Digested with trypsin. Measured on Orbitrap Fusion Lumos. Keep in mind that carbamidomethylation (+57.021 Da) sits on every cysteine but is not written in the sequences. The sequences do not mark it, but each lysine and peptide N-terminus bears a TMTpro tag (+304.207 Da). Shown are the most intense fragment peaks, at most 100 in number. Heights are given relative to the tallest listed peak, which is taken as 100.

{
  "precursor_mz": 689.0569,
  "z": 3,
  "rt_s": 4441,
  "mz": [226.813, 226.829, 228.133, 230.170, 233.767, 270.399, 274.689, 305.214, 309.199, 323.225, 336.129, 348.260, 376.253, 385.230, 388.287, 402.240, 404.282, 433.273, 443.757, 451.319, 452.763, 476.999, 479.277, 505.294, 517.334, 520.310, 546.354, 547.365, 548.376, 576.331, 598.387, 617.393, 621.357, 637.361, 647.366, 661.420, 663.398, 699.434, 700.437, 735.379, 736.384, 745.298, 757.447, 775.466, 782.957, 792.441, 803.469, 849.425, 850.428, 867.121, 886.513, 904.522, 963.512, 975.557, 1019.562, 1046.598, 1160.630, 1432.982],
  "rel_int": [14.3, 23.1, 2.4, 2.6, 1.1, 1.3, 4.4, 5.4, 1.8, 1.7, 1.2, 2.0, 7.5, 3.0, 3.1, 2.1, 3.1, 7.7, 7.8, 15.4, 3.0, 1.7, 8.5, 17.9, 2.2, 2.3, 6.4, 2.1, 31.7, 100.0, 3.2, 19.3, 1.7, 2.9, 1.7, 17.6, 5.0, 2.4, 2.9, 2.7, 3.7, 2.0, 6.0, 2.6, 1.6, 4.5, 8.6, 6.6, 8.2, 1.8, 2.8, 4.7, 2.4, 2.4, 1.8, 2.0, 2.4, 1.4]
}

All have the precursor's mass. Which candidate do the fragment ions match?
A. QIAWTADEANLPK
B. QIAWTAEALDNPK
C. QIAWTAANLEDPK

C
Matched b and y ions: 9 for A, 9 for B and 14 for C.

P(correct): 99%
Peak identities: y(1) at 451.32 | y(2) at 548.38 | y(2)^2 at 274.69 | y(3) at 663.40 | y(4) at 792.44 | y(6) at 1019.56 | b(1) at 433.27 | b(2) at 546.35 | b(3) at 617.39 | b(4) at 803.47 | b(5) at 904.52 | b(6) at 975.56 | b(7) at 1046.60 | b(8) at 1160.63 | b(5)-H2O at 886.51 | cleaved tag at 305.21